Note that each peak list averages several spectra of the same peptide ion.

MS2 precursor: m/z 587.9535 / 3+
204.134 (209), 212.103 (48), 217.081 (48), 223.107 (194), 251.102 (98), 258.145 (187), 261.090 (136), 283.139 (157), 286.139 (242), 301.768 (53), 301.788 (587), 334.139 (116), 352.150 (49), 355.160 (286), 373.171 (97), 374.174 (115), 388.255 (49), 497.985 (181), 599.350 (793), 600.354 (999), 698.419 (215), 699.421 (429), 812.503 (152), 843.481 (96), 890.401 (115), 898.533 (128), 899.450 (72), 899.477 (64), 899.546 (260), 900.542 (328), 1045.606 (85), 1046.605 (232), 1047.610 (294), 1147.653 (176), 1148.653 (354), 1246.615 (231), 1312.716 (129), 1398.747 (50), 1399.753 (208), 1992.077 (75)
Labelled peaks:
- y2 +GK, 204.134
- y4 +AL, 388.255
- y6 +PN, 599.350
- y7 +V, 698.419
- y9 +SI, 898.533
- y10 +F, 1045.606
- b3 +DGI, 286.139
- b4 +S, 373.171
- b4-H2O, 355.160
- a3, 258.145
- int(PNA), 283.139
Best match: DGISY[Phospho]TFSIVPNALGK
Confidence: tentative, 55%
Runners-up: DGISYT[Phospho]FSIVPNALGK, tentative, 40%
Protein match: Formate acetyltransferase 1 (pflB, P09373)

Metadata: This sample is of Escherichia coli origin. For these spectra the fragmentation method was HCD.